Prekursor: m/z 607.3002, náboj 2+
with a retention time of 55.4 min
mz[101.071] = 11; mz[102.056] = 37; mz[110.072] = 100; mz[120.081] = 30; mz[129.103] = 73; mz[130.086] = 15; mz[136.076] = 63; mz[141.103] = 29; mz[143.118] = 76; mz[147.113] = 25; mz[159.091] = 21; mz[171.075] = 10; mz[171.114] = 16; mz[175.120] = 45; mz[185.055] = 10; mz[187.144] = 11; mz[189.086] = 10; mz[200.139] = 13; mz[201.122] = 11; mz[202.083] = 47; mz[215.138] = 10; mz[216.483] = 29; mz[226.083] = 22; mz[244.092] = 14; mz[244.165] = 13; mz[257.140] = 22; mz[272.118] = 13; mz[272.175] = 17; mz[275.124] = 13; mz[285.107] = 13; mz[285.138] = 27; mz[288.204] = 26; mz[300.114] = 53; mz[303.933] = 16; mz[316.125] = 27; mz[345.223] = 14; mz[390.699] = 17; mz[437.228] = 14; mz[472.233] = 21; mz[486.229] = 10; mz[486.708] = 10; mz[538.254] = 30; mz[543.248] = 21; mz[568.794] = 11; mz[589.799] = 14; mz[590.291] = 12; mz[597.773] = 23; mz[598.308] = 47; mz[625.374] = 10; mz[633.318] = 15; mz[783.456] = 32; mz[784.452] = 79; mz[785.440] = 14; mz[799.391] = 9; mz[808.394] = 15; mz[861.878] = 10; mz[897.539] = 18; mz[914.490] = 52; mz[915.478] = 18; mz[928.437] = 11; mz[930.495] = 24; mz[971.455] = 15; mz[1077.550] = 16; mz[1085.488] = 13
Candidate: C[Pyro-carbamidomethyl]RPALGC[Carbamidomethyl]QLR
Reliability: tentative
Ions assigned: 300.114 [b2], 914.490 [y8], 175.120 [y1], 288.204 [y2], 633.318 [y5], 272.118 [a2], 101.071 [Imm-Q]

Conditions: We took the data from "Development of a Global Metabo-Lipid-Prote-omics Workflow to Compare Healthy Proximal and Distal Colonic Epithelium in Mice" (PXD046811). The sample material stems from Mus musculus. Recorded for this sample: genotype: wild type; health: healthy. Enzyme: trypsin. Mass spectrometer: Q Exactive HF-X. Fragmentation method: HCD.